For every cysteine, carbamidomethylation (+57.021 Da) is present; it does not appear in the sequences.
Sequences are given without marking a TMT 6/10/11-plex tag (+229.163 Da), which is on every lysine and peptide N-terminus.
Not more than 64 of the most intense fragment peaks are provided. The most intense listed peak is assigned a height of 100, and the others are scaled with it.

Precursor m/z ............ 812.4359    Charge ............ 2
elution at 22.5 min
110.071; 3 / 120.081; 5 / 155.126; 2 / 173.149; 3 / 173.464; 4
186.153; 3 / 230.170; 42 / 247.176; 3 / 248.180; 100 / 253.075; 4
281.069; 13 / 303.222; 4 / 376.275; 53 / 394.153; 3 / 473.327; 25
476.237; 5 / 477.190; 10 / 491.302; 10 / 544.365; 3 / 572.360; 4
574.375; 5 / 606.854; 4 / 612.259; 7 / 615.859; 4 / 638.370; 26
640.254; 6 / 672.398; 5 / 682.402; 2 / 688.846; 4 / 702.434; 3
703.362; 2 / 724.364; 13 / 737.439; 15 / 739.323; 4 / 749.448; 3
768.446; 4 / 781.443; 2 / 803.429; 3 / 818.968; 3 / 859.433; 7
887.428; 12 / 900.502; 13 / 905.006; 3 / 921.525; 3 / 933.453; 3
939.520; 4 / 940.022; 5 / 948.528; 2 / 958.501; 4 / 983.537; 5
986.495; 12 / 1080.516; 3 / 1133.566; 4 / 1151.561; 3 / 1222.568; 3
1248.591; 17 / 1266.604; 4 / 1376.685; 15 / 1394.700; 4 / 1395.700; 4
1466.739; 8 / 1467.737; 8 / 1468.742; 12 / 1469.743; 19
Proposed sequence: MDVQTEFAPK
Reliability: 90%
Elemental formula: C67[13C]8H120N14[15N]2O21S | Share of listed intensity explained: 25% | Cleavages seen: 6 of 9 | From protein: Oxidoreductase-like protein (CTHT_0016700, G0S2C0) | Location: 107-116 | Taxon: Chaetomium thermophilum | Observed mass: 1622.857 Da | Order not fixed by the main ion series: M1-D2, V3-Q4, T5-E6
Explained peaks: 376.275 y1, 230.170 whole tag, 473.327 y2, 476.237 b2, 120.081 Imm-F, 921.525 y6, 1151.561 b8, 933.453 b6, 1080.516 b7, 544.365 y3, 703.362 b4

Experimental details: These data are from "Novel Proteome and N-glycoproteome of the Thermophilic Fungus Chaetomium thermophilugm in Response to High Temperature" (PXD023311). The sample derives from Thermochaetoides thermophila. Sample conditions: strain: CGMCC 3.17990; material: mycelium; medium: CCM medium; time: 3 days growth; temperature: 30, 50 and 55 °C mixed in one TMT set; fraction: 17. Digestion enzyme: trypsin. Setup: Q Exactive Plus, HCD.